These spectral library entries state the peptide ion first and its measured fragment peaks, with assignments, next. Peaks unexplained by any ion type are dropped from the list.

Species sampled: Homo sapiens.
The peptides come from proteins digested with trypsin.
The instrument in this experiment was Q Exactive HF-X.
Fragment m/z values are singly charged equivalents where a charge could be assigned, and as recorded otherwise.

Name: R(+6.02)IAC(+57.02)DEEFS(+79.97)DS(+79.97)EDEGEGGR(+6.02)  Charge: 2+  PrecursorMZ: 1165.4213
295.18/452 = y3
481.25/508 = y5
610.29/901 = y6
622.31/999 = b5
725.31/333 = y7
751.35/276 = b6
854.36/351 = y8
880.39/513 = b7
923.38/630 = y9-H3PO4
1021.36/397 = y9
1027.46/423 = b8
1038.40/309 = y10-H3PO4
1096.49/385 = b9-H3PO4
1211.51/905 = b10-H3PO4
1622.57/326 = b13-H3PO4
Conf.: 99%